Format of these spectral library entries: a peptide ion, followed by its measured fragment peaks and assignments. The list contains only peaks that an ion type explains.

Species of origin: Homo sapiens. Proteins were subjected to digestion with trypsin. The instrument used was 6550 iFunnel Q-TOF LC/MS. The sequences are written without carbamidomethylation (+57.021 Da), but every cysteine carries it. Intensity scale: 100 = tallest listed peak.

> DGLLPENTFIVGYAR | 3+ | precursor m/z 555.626
```text
120.080:6 F immonium
199.108:22 internal PE-CO
211.144:6 internal LP
227.103:9 internal PE
229.130:8 y2-NH3
258.144:36 a3
283.157:20 y5 2+
284.194:6 internal GLL
286.137:87 b3
320.157:8 internal VGY
341.143:7 internal PEN
399.222:21 b4
409.220:6 y3
466.238:61 y4
565.307:100 y5
625.314:14 b6
633.827:36 y11 2+
678.393:20 y6
681.850:5 y12-NH3 2+
690.362:6 y12 2+
823.396:8 b8-NH3
825.459:16 y7
840.410:13 b8
970.447:12 b9-NH3
987.482:24 b9
1040.539:7 y9
1100.564:13 b10
```
Est. probability: 99%